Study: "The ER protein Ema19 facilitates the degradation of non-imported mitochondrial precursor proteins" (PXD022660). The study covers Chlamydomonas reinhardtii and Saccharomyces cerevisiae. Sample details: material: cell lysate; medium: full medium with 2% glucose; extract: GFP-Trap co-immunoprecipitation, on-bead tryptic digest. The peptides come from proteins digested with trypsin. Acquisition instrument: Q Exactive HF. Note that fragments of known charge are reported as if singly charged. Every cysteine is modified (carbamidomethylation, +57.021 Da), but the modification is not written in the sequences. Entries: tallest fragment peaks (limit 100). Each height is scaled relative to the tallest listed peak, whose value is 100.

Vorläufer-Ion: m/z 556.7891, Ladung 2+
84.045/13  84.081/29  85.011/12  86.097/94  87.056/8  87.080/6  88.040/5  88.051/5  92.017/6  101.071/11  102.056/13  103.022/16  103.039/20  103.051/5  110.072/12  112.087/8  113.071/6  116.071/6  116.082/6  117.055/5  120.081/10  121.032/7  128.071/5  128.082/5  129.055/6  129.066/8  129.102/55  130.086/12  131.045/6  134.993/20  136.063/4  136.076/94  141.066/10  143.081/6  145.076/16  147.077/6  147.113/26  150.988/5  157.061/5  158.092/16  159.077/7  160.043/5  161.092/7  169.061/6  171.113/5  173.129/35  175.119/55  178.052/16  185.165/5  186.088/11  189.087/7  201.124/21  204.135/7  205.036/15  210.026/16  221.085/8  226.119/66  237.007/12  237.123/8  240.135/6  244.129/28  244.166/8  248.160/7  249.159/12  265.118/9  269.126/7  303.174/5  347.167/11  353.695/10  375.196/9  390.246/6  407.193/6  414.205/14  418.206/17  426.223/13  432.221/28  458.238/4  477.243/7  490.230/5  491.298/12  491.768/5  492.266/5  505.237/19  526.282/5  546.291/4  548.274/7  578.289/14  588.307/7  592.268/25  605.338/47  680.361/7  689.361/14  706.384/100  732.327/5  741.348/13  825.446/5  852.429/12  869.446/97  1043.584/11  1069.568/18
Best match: [Carbamyl]-SLYTNTSRK
Certainty: good, 90%
Formula: C46H77N15O17
Theoretical neutral mass: 1111.5622 Da
Precursor mass error: +1.3 ppm
Share of listed intensity explained: 52%
Cleavages seen: 7 of 8
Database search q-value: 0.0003
From protein: Large ribosomal subunit protein uL3 (RPL3, P14126)
Residues: 341-349
Observed mass: 1111.564 Da
Residues the ladder does not order: S7-R8
Assigned peaks: 147.113 = y1 | 390.246 = y3 | 491.298 = y4 | 605.338 = y5 | 303.174 = y5(2+) | 706.384 = y6 | 353.695 = y6(2+) | 869.446 = y7 | 491.768 = y8(2+) | 131.045 = b1 | 244.129 = b2 | 407.193 = b3 | 129.102 = y1-H2O | 130.086 = y1-NH3 | 588.307 = y5-NH3 | 689.361 = y6-NH3 | 852.429 = y7-NH3 | 426.223 = y7-H2O(2+) | 226.119 = b2-H2O | 490.230 = b4-H2O | 103.051 = a1 | 548.274 = parent-NH3(2+) | 161.092 = internal TS-CO | 189.087 = internal TS | 237.123 = internal YT-CO | 265.118 = internal YT | 84.081 = Imm-K-NH3 | 86.097 = Imm-L/I | 87.056 = Imm-N | 112.087 = Imm-R-NH3 | 136.076 = Imm-Y | 492.266 = y8(2+) 13C